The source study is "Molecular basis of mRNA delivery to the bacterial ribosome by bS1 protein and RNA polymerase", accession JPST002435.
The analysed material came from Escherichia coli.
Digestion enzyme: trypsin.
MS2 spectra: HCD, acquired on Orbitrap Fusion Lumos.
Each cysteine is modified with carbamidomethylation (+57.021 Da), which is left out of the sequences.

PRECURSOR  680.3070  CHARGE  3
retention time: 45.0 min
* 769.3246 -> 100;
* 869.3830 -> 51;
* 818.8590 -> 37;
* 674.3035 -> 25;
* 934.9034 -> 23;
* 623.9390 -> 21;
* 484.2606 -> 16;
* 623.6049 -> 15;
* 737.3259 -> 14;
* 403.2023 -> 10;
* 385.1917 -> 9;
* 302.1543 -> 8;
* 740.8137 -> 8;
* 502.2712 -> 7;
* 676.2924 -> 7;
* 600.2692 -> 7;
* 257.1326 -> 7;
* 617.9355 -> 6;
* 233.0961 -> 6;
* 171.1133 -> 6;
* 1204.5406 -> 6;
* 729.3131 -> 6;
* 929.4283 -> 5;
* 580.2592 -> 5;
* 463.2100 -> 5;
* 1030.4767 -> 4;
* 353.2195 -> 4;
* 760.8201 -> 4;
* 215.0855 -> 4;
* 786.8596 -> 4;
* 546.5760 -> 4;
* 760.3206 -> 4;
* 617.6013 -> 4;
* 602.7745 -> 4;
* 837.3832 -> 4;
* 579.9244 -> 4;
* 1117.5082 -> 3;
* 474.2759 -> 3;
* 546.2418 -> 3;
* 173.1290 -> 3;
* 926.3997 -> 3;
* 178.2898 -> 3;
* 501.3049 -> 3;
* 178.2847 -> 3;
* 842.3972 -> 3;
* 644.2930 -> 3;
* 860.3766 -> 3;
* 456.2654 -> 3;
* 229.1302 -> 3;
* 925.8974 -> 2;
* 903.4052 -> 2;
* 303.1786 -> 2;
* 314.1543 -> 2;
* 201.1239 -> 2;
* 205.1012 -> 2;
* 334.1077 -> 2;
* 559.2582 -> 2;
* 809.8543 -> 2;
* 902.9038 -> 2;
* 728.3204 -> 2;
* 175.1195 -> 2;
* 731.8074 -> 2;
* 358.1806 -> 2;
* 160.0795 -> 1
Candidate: GLMTVGEM[+15.9949]SSTSLEHCQR (secure, 99%)
Chemical formula: C80H135N25O31S3
Monoisotopic mass: 2037.8918 Da
Error: +3.6 ppm
Bond coverage: 16 of 17
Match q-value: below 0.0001
Protein: Trehalose-6-phosphate hydrolase (treC, P28904)
Neutral mass: 2037.899 Da
Residues the ladder does not order: G1-L2
Assignments: [(171.1133, "b(2)"), (173.1290, "internal TV-CO"), (175.1195, "y(1)"), (201.1239, "internal TV"), (205.1012, "internal MT-CO"), (215.0855, "internal MT-H2O"), (233.0961, "internal MT"), (302.1543, "b(3)"), (303.1786, "y(2)"), (334.1077, "internal GEM[+15.9949]"), (385.1917, "b(4)-H2O"), (403.2023, "b(4)"), (463.2100, "y(3)"), (474.2759, "a(5)"), (484.2606, "b(5)-H2O"), (502.2712, "b(5)"), (559.2582, "y(9)++"), (579.9244, "y(15)+++"), (580.2592, "y(15)+++ isotope"), (600.2692, "y(4)"), (602.7745, "y(10)++"), (623.6049, "y(16)+++"), (623.9390, "y(16)+++ isotope"), (644.2930, "y(11)-CH4SO++"), (674.3035, "parent-H2O+++"), (676.2924, "y(11)++"), (729.3131, "y(5)"), (731.8074, "y(12)-H2O++"), (737.3259, "y(13)-CH4SO++"), (740.8137, "y(12)++"), (760.3206, "y(13)-H2O++"), (760.8201, "y(13)-H2O++ isotope"), (769.3246, "y(13)++"), (786.8596, "y(14)-CH4SO++"), (809.8543, "y(14)-H2O++"), (818.8590, "y(14)++"), (837.3832, "y(15)-CH4SO++"), (842.3972, "y(6)"), (860.3766, "y(15)-H2O++"), (869.3830, "y(15)++"), (902.9038, "y(16)-CH4SO++"), (903.4052, "y(16)-CH4SO++ isotope"), (925.8974, "y(16)-H2O++"), (926.3997, "y(16)-H2O++ isotope"), (929.4283, "y(7)"), (934.9034, "y(16)++"), (1030.4767, "y(8)"), (1117.5082, "y(9)"), (1204.5406, "y(10)")]